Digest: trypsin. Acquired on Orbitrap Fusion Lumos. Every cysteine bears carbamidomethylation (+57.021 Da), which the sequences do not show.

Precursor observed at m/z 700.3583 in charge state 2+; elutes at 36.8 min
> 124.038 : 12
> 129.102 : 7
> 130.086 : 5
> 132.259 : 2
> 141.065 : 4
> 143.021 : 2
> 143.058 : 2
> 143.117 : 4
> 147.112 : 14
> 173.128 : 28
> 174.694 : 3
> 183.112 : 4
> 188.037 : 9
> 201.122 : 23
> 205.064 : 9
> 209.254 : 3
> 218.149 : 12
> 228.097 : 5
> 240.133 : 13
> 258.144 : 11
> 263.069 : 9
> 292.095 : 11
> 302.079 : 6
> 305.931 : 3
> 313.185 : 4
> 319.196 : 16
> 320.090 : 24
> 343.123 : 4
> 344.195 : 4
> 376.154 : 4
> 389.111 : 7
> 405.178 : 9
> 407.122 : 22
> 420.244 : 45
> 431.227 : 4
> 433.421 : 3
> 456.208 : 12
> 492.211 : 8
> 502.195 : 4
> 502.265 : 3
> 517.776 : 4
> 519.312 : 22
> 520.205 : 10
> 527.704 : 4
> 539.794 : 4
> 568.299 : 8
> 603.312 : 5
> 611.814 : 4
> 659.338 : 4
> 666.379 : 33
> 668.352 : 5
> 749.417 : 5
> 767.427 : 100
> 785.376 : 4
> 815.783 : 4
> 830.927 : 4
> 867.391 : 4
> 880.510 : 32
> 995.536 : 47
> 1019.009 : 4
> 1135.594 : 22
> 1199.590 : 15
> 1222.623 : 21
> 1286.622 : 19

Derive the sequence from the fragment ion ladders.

The precursor is at m/z 700.3583, its charge is 2+, and its neutral mass is 1398.702 Da.

y series, C-terminal end first, starting from the mass of water plus a proton (19.018):
y1 147.112: +128.094 = K
y2 218.149: +71.037 = A
y3 319.196: +101.047 = T
y4 420.244: +101.048 = T
y5 519.312: +99.068 = V
y6 666.379: +147.067 = F
y7 767.427: +101.048 = T
y8 880.510: +113.083 = L/I
y9 995.536: +115.026 = D
y11 1199.590: +204.054 = a gap, perhaps G + M(+15.99)
y12 1286.622: +87.032 = S
Delta (MH+ - last y): 113.09 = L/I

b-ion ladder, read starting at the N-terminus, from a single proton (1.007):
b2 201.122: +200.115 = a gap, perhaps L/I + S, or T + V
b3 258.144: +57.022 = G
b4 405.178: +147.034 = M(+15.99)
b5 520.205: +115.027 = D

Match = ISGM[Oxidation]DITFVTTAK, mass (calc.) = 1398.706 Da. These steps cannot tell L from I.

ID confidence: firm
Explained peaks: {"767.427": "y7", "995.536": "y9", "420.244": "y4", "666.379": "y6", "880.510": "y8", "173.128": "a2", "320.090": "int(GM[Oxidation]D)", "201.122": "b2", "519.312": "y5", "1135.594": "y11-CH4SO", "407.122": "int(SGM[Oxidation]D)", "1222.623": "y12-CH4SO", "1286.622": "y12", "319.196": "y3", "1199.590": "y11", "147.112": "y1", "240.133": "b3-H2O", "456.208": "b5-CH4SO", "218.149": "y2", "292.095": "int(SGM[Oxidation])", "258.144": "b3", "520.205": "b5", "205.064": "int(GM[Oxidation])", "263.069": "int(M[Oxidation]D)", "405.178": "b4", "492.211": "a5", "129.102": "y1-H2O", "749.417": "y7-H2O", "130.086": "y1-NH3", "502.195": "b5-H2O", "376.154": "int(M[Oxidation]DI)", "183.112": "b2-H2O"}